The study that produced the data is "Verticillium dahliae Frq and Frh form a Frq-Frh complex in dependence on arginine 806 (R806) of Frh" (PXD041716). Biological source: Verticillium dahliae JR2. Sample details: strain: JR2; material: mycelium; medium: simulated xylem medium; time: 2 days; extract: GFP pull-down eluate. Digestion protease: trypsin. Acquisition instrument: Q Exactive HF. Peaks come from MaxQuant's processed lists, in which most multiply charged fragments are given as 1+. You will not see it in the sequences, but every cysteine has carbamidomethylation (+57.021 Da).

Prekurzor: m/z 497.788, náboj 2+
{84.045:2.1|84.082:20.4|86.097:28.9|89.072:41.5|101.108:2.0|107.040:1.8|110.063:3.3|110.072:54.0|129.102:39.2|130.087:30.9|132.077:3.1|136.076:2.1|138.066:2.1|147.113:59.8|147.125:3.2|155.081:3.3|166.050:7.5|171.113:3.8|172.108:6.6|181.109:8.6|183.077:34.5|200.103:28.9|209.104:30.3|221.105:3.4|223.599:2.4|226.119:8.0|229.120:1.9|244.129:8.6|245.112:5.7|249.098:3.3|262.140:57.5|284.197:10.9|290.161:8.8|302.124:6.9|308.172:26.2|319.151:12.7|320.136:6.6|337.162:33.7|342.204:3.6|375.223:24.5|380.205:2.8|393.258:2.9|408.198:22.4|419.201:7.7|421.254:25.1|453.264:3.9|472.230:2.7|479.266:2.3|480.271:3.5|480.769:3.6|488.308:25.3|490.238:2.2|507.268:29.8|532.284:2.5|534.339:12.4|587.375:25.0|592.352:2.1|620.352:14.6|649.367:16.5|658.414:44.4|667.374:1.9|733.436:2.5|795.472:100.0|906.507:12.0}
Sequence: AQHAVILDK, very strong, 99%
Modifications: none; Molecular formula: C44H75N13O13; Calculated mass: 993.5607 Da; Observed mass: 993.561 Da
Assigned peaks: Q-NH3 immonium 84.045 | K-NH3 immonium 84.082 | L/I immonium 86.097 | K immonium 101.108 | H immonium 110.072 | y1-H2O 129.102 | y1-NH3 130.087 | y1 147.113 | AV internal 171.113 | a2 172.108 | HA-CO internal 181.109 | b2-NH3 183.077 | b2 200.103 | HA internal 209.104 | LD internal 229.120 | y2-H2O 244.129 | y2-NH3 245.112 | y2 262.140 | AVI internal 284.197 | HAV internal 308.172 | b3-H2O 319.151 | b3-NH3 320.136 | b3 337.162 | ILD internal 342.204 | y3 375.223 | a4 380.205 | b4 408.198 | HAVI internal 421.254 | y8-H2O(2+) 453.264 | y4 488.308 | b5-NH3 490.238 | b5 507.268 | y5 587.375 | a6 592.352 | b6 620.352 | y6 658.414 | b7 733.436 | y7 795.472 | y8-NH3 906.507